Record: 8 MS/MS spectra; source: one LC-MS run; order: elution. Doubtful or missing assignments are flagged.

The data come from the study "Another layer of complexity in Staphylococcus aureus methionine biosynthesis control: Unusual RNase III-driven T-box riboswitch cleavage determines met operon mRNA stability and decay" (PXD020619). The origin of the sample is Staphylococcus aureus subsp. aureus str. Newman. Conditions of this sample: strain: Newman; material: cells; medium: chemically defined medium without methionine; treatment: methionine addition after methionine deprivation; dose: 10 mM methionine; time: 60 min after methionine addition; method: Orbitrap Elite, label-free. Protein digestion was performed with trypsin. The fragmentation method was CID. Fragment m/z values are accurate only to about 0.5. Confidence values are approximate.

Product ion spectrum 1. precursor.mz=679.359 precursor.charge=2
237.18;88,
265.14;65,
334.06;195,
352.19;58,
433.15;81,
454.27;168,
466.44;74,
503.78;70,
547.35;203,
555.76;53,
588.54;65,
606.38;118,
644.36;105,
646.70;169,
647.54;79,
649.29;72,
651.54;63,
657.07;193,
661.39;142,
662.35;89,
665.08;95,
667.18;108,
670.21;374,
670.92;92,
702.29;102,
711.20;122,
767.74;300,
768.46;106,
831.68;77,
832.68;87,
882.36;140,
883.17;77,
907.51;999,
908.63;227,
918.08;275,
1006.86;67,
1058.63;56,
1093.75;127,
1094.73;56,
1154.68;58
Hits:
#1 TYSVPNH(cam)IIEK - 60%
#2 TYSVPNHIIE(cam)K - 10%
#3 none of these - 30%
Localization is not certain.
Peak assignments (top candidate):
237.18: a2
265.14: b2
334.06: b3-H2O
352.19: b3
433.15: b4-H2O
454.27: y7(2+)
503.78: y8(2+)
547.35: y9(2+)
606.38: b10(2+)
644.36: b6-H2O
670.21: prec-H2O(2+)
907.51: y7
908.63: y7 iso1
1093.75: y9
1094.73: y9 iso1

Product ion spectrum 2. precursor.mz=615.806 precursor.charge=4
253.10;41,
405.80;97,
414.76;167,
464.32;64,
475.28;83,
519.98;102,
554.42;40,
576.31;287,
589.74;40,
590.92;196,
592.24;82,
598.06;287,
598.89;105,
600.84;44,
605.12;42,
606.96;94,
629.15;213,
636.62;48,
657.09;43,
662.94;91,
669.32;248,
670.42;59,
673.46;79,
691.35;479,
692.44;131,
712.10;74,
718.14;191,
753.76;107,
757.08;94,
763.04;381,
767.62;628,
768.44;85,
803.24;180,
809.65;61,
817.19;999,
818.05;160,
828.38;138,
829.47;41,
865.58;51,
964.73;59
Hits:
#1 YAYRN(deam)GVGRPEGIVVHDTANDR - 95%
PTMs: deamidation on N5
Matched intensity: 70%
Stretches of unproven order: Y1-R4, G6-R9, P10-I13, A19-D21
Peak assignments:
414.76: y7(2+)
464.32: y8(2+)
475.28: y4
519.98: b9(2+)
554.42: b4
576.31: y5
589.74: y11-H2O(2+)
629.15: b17(3+)
669.32: b5
670.42: b5 iso1
673.46: y6-H2O
691.35: y6
692.44: y6 iso1
712.10: y13(2+)
718.14: b13(2+)
763.04: b21(3+)
767.62: b14(2+)
809.65: y15-H2O(2+)
817.19: b15(2+)
828.38: y7
829.47: y7 iso1

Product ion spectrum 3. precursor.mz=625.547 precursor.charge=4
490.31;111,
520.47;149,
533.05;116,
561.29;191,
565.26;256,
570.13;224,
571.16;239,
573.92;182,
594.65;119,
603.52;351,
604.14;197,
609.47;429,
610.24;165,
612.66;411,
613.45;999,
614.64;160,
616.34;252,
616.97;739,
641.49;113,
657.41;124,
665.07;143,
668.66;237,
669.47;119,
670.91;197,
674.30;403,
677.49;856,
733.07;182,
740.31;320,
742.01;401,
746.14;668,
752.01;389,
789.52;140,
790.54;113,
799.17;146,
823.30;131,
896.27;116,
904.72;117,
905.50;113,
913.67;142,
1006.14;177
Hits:
#1 FVNEALDNNEQSVEDYKN(deam)GKGK - 80%
#2 none of these - 20%
Peak assignments:
490.31: b4
520.47: y9(2+)
561.29: b5
571.16: y15(3+)
609.47: y16(3+)
613.45: y11(2+)
657.41: b6-NH3
670.91: y18(3+)
674.30: b6
677.49: y12(2+)
742.01: y13(2+)
752.01: y20(3+)
789.52: b7
799.17: y14(2+)
913.67: y16(2+)

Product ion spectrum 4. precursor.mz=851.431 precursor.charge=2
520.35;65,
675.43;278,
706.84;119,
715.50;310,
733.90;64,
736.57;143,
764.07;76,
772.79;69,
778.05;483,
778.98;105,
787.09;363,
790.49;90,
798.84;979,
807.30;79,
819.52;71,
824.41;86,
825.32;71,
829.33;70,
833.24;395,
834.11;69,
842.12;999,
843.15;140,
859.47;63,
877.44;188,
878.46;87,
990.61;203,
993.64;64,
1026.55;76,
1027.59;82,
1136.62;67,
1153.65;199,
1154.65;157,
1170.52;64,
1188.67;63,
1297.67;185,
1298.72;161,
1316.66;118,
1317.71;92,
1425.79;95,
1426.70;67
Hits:
#1 GVDIYYISDRDKEK with an M+1 precursor - 99%
PTMs: none
Matched intensity: 57%
Stretches of unproven order: G1-V2, R10-D11
Peak assignments:
520.35: a5
675.43: y5
715.50: y11(2+)
764.07: y12-H2O(2+)
772.79: y12(2+)
778.05: b13(2+)
790.49: y6
824.41: b7
842.12: prec-H2O(2+)
859.47: y7-H2O
877.44: y7
878.46: y7 iso1
990.61: y8
1026.55: b9
1136.62: y9-NH3
1153.65: y9
1154.65: y9 iso1
1297.67: b11
1316.66: y10
1317.71: y10 iso1
1425.79: b12
1426.70: b12 iso1

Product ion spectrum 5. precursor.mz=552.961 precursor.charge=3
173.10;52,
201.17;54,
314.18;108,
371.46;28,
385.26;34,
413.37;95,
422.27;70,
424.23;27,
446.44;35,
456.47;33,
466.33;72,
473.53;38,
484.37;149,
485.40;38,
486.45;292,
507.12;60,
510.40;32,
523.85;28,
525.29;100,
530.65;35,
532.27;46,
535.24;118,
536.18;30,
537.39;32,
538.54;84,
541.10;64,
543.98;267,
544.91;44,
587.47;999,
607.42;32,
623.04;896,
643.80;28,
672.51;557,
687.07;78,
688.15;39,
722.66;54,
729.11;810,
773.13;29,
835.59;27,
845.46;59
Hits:
#1 SILVAPGKPFGEN(deam)GNR - 75%
#2 SILVAPGKPFGENGN(deam)R - 10%
Localization is not certain.
Peak assignments (top candidate):
173.10: a2
201.17: b2
314.18: b3
413.37: b4
446.44: y8(2+)
466.33: b5-H2O
484.37: b5
485.40: b5 iso1
486.45: y14(3+)
510.40: y9(2+)
525.29: b11-H2O(2+)
538.54: y10(2+)
587.47: y11(2+)
623.04: y12(2+)
672.51: y13(2+)
729.11: y14(2+)

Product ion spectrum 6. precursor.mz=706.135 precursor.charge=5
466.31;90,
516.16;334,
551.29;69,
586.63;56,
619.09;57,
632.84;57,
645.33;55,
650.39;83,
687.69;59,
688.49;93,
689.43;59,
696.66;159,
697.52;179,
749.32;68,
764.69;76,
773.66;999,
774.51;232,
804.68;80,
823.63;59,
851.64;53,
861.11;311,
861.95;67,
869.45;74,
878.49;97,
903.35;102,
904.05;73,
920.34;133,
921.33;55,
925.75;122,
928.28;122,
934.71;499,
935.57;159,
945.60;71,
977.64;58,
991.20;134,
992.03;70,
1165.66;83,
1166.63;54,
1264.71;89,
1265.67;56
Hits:
#1 EIGEFSEHHFYC(cam)AIFIPSTEDHAYQLEKK with an M+1 precursor - 60%
#2 none of these - 40%
Peak assignments:
773.66: y13(2+)
861.11: b14(2+)
903.35: y15(2+)
925.75: b15-H2O(2+)
934.71: b15(2+)
991.20: b16(2+)

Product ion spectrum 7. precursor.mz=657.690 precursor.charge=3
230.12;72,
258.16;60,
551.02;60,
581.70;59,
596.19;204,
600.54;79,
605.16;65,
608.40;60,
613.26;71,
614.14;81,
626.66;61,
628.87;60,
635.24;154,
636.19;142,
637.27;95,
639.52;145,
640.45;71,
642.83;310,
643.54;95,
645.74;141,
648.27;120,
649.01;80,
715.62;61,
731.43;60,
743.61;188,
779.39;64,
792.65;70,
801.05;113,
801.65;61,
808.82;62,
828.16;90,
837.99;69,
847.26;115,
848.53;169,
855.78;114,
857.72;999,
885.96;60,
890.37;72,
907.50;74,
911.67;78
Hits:
#1 (cam)-TVLDHLKDGGYDVIAIGK - 30%
#2 none of these - 70%
Peak assignments:
230.12: a2
258.16: b2
600.54: y6
628.87: b11(2+)
715.62: y7
743.61: y14(2+)
801.05: y15(2+)
828.16: b15(2+)
848.53: y16-H2O(2+)
857.72: y16(2+)

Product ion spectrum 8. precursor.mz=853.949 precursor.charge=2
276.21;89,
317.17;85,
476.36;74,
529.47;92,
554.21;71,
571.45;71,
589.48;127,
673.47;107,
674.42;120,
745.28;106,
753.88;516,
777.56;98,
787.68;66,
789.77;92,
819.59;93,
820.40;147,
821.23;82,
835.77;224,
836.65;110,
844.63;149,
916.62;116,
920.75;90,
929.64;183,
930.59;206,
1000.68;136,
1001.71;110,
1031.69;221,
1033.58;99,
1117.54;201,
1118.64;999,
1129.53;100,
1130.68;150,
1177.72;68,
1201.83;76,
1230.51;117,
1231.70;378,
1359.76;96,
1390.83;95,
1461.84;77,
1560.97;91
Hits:
#1 SIFQISDEIN(deam)ELAVK - 90%
PTMs: deamidation on N10
Matched intensity: 55%
Stretches of unproven order: S1-I2, N10-L12
Peak assignments:
317.17: y3
476.36: b4
571.45: b5-H2O
589.48: b5
674.42: y6
753.88: y13(2+)
787.68: y7
916.62: y8
1031.69: y9
1033.58: b9
1118.64: y10
1130.68: b10-H2O
1231.70: y11
1359.76: y12
1390.83: b12
1461.84: b13
1560.97: b14